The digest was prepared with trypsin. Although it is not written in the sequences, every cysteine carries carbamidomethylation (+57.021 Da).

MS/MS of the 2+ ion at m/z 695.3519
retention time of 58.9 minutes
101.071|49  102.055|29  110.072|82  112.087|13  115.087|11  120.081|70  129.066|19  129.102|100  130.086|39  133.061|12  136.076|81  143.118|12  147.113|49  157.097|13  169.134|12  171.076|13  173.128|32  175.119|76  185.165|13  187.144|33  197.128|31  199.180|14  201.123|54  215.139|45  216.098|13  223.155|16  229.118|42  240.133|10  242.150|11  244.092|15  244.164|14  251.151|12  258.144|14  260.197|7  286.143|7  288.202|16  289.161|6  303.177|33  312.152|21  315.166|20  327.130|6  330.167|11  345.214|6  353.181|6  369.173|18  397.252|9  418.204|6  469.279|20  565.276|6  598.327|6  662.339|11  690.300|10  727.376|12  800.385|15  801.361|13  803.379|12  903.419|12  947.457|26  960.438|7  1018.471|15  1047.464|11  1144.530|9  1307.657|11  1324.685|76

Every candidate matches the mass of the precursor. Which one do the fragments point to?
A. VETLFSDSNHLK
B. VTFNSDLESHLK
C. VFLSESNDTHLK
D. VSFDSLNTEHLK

VETLFSDSNHLK, labeled A. Matched fragment ions of the b and y series: 8 for A, 4 for B, 4 for C and 3 for D.

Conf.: 99%
Ion assignments: imm E 102.055 | imm H 110.072 | imm F 120.081 | y1-H2O 129.102 | y1-NH3 130.086 | y1 147.113 | a2 201.123 | b2 229.118 | y2 260.197 | b3-H2O 312.152 | b3 330.167 | y3 397.252 | y5 598.327 | y7 800.385 | y8 947.457